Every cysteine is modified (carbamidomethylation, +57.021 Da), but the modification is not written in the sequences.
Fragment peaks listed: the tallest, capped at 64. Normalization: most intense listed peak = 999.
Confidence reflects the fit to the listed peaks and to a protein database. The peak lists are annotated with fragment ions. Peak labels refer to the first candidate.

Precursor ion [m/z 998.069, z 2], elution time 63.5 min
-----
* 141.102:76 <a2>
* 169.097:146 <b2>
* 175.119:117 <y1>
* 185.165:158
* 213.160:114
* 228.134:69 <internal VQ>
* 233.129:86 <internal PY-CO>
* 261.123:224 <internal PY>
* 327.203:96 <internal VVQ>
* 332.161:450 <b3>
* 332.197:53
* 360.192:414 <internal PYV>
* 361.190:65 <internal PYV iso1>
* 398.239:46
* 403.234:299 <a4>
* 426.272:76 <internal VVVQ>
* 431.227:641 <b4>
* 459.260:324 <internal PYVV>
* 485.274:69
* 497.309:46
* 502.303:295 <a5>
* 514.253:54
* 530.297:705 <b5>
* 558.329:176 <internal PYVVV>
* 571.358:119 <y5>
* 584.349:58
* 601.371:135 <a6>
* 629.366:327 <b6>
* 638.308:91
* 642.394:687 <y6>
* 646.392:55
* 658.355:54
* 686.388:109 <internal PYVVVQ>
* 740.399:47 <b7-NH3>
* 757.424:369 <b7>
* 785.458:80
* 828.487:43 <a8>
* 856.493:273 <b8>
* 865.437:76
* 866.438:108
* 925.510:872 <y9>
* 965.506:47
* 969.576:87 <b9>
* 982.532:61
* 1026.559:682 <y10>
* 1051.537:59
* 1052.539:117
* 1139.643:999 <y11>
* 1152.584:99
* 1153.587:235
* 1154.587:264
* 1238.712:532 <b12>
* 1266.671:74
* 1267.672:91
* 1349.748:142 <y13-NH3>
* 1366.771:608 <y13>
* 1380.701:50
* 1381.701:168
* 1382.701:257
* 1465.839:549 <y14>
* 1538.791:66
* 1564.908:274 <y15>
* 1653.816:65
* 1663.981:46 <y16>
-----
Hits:
1. APYVVVQVITPADAPLSVR - confident, 99%
Mods: none
Calculated mass: 1994.1201 Da
Bonds covered: 13 of 18
Source protein: Isocitrate/isopropylmalate dehydrogenase family protein (GPY51_18835, A0A6L9JSR8)
Location: 578-596
Protein's organism: Photorhabdus laumondii
Measured neutral mass: 1994.123 Da
Likely interfering peptide: LVEDGVDITSVNIGGMAFR (2+), giving b2 213.160, b5 514.253, y6 638.308, y8 865.437, y10 1051.537, y11 1152.584, y13 1380.701

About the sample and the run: Sampled organism(s): Photorhabdus laumondii. The proteins were cleaved with trypsin. The mass spectrometer was Q Exactive.